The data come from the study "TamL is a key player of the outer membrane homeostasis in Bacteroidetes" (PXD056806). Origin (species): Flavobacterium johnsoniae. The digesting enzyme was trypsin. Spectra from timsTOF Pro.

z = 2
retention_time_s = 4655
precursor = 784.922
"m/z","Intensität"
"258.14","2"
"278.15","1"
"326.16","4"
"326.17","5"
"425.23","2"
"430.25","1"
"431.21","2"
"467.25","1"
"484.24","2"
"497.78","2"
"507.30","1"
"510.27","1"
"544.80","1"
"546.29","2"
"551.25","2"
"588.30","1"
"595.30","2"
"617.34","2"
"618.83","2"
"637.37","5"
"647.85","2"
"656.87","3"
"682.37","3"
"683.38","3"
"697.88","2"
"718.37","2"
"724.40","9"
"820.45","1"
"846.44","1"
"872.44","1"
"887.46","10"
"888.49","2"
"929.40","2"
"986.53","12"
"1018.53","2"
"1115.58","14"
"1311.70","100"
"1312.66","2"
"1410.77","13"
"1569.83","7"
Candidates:
1) SAVPVEVYSPVFFK (0.99)
Molecular formula: C77H113N15O20; Matched intensity: 75%; Bonds covered: 7 of 13; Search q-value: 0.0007; Cleavage: one end was not made by the enzyme
Fragment annotation: 326.17 internal PVE, 588.30 internal PVEVY, 637.37 y5, 647.85 y11-17^2+, 682.37 b7, 724.40 y6, 887.46 y7, 986.53 y8, 1115.58 y9, 1311.70 y11, 1410.77 y12